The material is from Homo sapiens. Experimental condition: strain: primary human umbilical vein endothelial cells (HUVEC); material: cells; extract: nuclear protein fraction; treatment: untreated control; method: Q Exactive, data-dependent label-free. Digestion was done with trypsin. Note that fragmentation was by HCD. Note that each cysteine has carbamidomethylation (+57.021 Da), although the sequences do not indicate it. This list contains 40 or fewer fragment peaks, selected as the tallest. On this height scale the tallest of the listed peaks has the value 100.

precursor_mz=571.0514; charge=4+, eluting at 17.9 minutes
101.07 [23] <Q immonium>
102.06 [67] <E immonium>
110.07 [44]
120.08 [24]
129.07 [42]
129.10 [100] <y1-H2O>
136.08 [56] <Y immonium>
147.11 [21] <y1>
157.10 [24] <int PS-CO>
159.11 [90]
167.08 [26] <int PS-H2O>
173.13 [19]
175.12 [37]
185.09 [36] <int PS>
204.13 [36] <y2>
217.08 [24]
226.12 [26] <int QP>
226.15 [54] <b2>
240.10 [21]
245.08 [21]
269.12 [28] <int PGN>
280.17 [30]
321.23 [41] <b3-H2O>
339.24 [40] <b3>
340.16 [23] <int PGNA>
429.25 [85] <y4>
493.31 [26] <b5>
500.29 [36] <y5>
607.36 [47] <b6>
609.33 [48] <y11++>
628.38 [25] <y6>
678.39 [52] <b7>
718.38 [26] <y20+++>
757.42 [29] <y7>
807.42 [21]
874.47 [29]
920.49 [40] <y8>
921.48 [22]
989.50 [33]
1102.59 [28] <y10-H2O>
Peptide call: KPLPGNAEEQPSLYEKAPQGK
P(correct): 99%
Chemical formula: C101H161N27O33; Cleavages seen: 14 of 20; Source protein: Novel acetylcholine receptor chaperone (TMEM35A, Q53FP2); Taxon: Homo sapiens